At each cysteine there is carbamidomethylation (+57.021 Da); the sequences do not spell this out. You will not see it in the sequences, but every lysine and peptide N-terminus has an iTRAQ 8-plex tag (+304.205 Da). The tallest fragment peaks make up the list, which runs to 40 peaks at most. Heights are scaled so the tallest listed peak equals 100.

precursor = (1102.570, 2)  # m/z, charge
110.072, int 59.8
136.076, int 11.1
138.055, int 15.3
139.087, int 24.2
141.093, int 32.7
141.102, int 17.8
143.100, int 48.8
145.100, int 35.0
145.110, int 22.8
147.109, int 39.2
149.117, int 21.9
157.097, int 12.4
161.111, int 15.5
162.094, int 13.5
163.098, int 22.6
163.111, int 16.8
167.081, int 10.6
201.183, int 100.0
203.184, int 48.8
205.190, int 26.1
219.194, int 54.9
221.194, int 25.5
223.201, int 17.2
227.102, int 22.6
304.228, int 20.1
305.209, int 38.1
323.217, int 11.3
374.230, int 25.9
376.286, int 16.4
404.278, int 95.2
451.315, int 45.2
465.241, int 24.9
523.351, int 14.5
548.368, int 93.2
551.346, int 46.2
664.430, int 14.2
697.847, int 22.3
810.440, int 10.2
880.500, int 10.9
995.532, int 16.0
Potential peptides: {"VFITDDFHDMMPK": "confident"}
Mods: only the fixed ones | Molecular formula: C86[13C]14H154N22[15N]2O27S2 | Calculated monoisotopic mass: 2203.1267 Da | Matched intensity: 40% | Bonds covered: 8 of 12 | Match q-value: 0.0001 | Species: Homo sapiens | Residues the ladder does not order: T4-D5, F7-D9
Marked peaks: 404.278 = b1, 548.368 = y2, 110.072 = imm. H, 551.346 = b2, 451.315 = y1, 305.209 = tag ion, 697.847 = b9++, 376.286 = a1, 995.532 = b6, 523.351 = a2, 664.430 = b3, 880.500 = b5, 810.440 = y4

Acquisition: Biological source: Homo sapiens. Experimental condition: material: uterosacral ligament connective tissue. The enzyme used for digestion was trypsin. Instrument: Q Exactive.